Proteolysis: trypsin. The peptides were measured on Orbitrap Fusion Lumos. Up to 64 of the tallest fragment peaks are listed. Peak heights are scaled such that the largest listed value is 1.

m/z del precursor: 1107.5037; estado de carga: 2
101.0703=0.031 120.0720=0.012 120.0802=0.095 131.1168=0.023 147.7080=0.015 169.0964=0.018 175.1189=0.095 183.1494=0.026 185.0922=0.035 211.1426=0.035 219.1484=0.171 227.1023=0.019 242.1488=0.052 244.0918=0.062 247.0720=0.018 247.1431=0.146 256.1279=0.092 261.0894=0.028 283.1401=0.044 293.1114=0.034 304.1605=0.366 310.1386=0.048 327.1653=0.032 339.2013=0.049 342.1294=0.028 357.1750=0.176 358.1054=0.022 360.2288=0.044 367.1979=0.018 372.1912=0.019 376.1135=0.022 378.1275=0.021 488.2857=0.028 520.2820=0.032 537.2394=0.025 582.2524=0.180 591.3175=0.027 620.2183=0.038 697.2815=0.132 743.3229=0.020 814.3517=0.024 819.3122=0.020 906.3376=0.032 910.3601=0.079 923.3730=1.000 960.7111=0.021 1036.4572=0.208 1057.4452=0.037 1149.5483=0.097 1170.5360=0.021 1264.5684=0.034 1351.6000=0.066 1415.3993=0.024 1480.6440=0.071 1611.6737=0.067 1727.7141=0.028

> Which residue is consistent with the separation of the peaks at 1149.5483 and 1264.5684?
Difference 115.0201, in line with aspartate (D) (residue mass 115.0269).

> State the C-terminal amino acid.
Arginine (R).

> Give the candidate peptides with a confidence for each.
FVLQDMESDIIPEDYDER (firm, 99%)

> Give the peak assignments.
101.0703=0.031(immonium Q) 120.0720=0.012(?) 120.0802=0.095(immonium F) 131.1168=0.023(?) 147.7080=0.015(?) 169.0964=0.018(?) 175.1189=0.095(y1) 183.1494=0.026(int(IP-CO)) 185.0922=0.035(?) 211.1426=0.035(int(IP)) 219.1484=0.171(a2) 227.1023=0.019(int(PE)) 242.1488=0.052(int(LQ)) 244.0918=0.062(int(QD)) 247.0720=0.018(?) 247.1431=0.146(b2) 256.1279=0.092(?) 261.0894=0.028(int(ME)) 283.1401=0.044(?) 293.1114=0.034(?) 304.1605=0.366(y2) 310.1386=0.048(?) 327.1653=0.032(?) 339.2013=0.049(?) 342.1294=0.028(int(PED)) 357.1750=0.176(int(LQD)) 358.1054=0.022(?) 360.2288=0.044(b3) 367.1979=0.018(?) 372.1912=0.019(?) 376.1135=0.022(?) 378.1275=0.021(?) 488.2857=0.028(b4) 520.2820=0.032(?) 537.2394=0.025(?) 582.2524=0.180(y4) 591.3175=0.027(?) 620.2183=0.038(int(PEDYD)) 697.2815=0.132(y5) 743.3229=0.020(?) 814.3517=0.024(?) 819.3122=0.020(?) 906.3376=0.032(y7-NH3) 910.3601=0.079(?) 923.3730=1.000(y7) 960.7111=0.021(?) 1036.4572=0.208(y8) 1057.4452=0.037(?) 1149.5483=0.097(y9) 1170.5360=0.021(?) 1264.5684=0.034(y10) 1351.6000=0.066(y11) 1415.3993=0.024(?) 1480.6440=0.071(y12) 1611.6737=0.067(y13) 1727.7141=0.028(?)

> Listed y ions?
y1, y2, y4, y5, y7, y8, y9, y10, y11, y12 and y13.

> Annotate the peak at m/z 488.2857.
Assignment for m/z 488.2857: b4, i.e. the first 4 residues (FVLQ), charge 1+.